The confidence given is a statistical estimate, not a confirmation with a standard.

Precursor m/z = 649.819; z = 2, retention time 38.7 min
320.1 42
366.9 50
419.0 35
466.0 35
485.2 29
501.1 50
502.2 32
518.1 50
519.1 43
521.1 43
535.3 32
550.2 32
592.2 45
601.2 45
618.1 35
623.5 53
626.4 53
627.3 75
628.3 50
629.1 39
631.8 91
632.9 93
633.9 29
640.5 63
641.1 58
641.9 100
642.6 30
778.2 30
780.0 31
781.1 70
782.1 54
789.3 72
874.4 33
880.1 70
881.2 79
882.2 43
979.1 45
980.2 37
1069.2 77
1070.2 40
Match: YGVVVMEESTGK, high, 90%
Elemental formula: C56H91N13O20S; Calculated mass: 1297.6224 Da; Backbone bonds with an ion: 4 of 11; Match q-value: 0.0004; Residues the ladder does not order: Y1-V3, M6-E7, E8-K12
Explained peaks: 521.1: y5; 781.1: y7; 880.1: y8; 979.1: y9; 320.1: b3; 419.0: b4; 518.1: b5; 778.2: b7; 640.5: p-H2O++

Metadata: enzyme=trypsin. Fragmentation used: CID. The fragment scans are low resolution (about ±0.5 m/z).